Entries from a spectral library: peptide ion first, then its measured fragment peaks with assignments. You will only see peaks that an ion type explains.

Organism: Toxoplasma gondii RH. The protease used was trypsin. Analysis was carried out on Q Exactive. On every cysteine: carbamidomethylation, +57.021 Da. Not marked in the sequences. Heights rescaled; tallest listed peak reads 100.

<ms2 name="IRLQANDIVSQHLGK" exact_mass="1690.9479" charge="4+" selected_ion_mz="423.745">
<ions>
<pt mz="129.10" intensity="100" assignment="y1-H2O"/>
<pt mz="130.09" intensity="10" assignment="y1-NH3"/>
<pt mz="147.11" intensity="14" assignment="y1"/>
<pt mz="204.13" intensity="14" assignment="y2"/>
<pt mz="253.17" intensity="20" assignment="b2-NH3"/>
<pt mz="270.19" intensity="14" assignment="b2"/>
<pt mz="317.22" intensity="8" assignment="y3"/>
<pt mz="353.16" intensity="11" assignment="internal SQH"/>
<pt mz="454.28" intensity="9" assignment="y4"/>
<pt mz="466.24" intensity="8" assignment="internal SQHL"/>
<pt mz="483.34" intensity="7" assignment="a4"/>
<pt mz="511.34" intensity="20" assignment="b4"/>
<pt mz="582.38" intensity="10" assignment="b5"/>
<pt mz="669.37" intensity="31" assignment="y6"/>
<pt mz="768.44" intensity="11" assignment="y7"/>
<pt mz="794.41" intensity="8" assignment="b7-NH3"/>
<pt mz="811.44" intensity="14" assignment="b7"/>
</ions>
</ms2>
Confidence: 99%

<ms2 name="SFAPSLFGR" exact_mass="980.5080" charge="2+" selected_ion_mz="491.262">
<ions>
<pt mz="70.07" intensity="58" assignment="immonium P"/>
<pt mz="86.10" intensity="100" assignment="immonium L/I"/>
<pt mz="120.08" intensity="32" assignment="immonium F"/>
<pt mz="157.10" intensity="5" assignment="internal PS-CO"/>
<pt mz="158.09" intensity="4" assignment="y1-NH3"/>
<pt mz="175.12" intensity="15" assignment="y1"/>
<pt mz="185.09" intensity="5" assignment="internal PS"/>
<pt mz="207.11" intensity="76" assignment="a2"/>
<pt mz="235.11" intensity="35" assignment="b2"/>
<pt mz="338.69" intensity="15" assignment="y6++"/>
<pt mz="379.21" intensity="7" assignment="y3"/>
<pt mz="579.32" intensity="15" assignment="y5"/>
<pt mz="676.38" intensity="23" assignment="y6"/>
<pt mz="747.41" intensity="7" assignment="y7"/>
</ions>
</ms2>
Confidence: 99%

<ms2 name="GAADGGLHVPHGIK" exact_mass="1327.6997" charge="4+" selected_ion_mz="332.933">
<ions>
<pt mz="101.07" intensity="100" assignment="a2"/>
<pt mz="110.07" intensity="59" assignment="immonium H"/>
<pt mz="129.07" intensity="31" assignment="b2"/>
<pt mz="129.10" intensity="21" assignment="y1-H2O"/>
<pt mz="130.09" intensity="19" assignment="y1-NH3"/>
<pt mz="147.11" intensity="30" assignment="y1"/>
<pt mz="159.08" intensity="17" assignment="internal AD-CO"/>
<pt mz="173.06" intensity="4" assignment="internal DG"/>
<pt mz="187.07" intensity="14" assignment="internal AD"/>
<pt mz="195.09" intensity="3" assignment="internal HG"/>
<pt mz="209.14" intensity="12" assignment="internal HV-CO"/>
<pt mz="230.08" intensity="11" assignment="internal DGG"/>
<pt mz="235.12" intensity="10" assignment="internal PH"/>
<pt mz="237.14" intensity="11" assignment="internal HV"/>
<pt mz="251.15" intensity="4" assignment="internal LH"/>
<pt mz="292.14" intensity="4" assignment="internal PHG"/>
<pt mz="308.17" intensity="5" assignment="internal GLH"/>
<pt mz="317.22" intensity="18" assignment="y3"/>
<pt mz="365.19" intensity="13" assignment="internal GGLH"/>
<pt mz="394.23" intensity="10" assignment="y7++"/>
<pt mz="405.23" intensity="5" assignment="internal PHGI"/>
<pt mz="436.27" intensity="4" assignment="y4-H2O"/>
<pt mz="454.28" intensity="13" assignment="y4"/>
<pt mz="551.33" intensity="52" assignment="y5"/>
<pt mz="650.40" intensity="14" assignment="y6"/>
</ions>
</ms2>
Confidence: 99%